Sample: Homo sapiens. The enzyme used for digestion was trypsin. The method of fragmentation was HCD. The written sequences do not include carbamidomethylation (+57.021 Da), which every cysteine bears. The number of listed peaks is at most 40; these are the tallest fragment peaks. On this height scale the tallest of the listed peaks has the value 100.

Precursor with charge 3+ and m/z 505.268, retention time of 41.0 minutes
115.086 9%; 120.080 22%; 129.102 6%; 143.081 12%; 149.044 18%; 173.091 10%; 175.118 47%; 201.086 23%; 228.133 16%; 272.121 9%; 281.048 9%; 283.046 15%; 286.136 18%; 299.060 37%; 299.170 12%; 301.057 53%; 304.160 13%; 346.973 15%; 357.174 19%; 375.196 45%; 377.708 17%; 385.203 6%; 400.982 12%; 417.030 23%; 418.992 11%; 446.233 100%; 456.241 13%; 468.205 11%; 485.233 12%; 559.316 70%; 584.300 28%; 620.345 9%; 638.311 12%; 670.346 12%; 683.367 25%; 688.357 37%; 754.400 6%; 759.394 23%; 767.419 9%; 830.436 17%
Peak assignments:
115.086,AA-CO internal
143.081,AA internal
173.091,AE-CO internal
175.118,y1
201.086,AE internal
228.133,b2
272.121,AAE internal
286.136,AVD internal
299.170,b3
304.160,y2
357.174,AVDA internal
375.196,y3
385.203,VDAV internal
446.233,y4
559.316,y5
584.300,b6
670.346,y6-H2O
683.367,b7
688.357,y6
754.400,b8
759.394,y7
830.436,y8
Candidates, best first:
1. VQAVDAVAAELAAER with an M+1 precursor, fairly confident
Modified residues: none; Calculated mass: 1511.7944 Da; Protein's organism: Homo sapiens; Precursor neutral mass: 1512.782 Da (M+1 peak)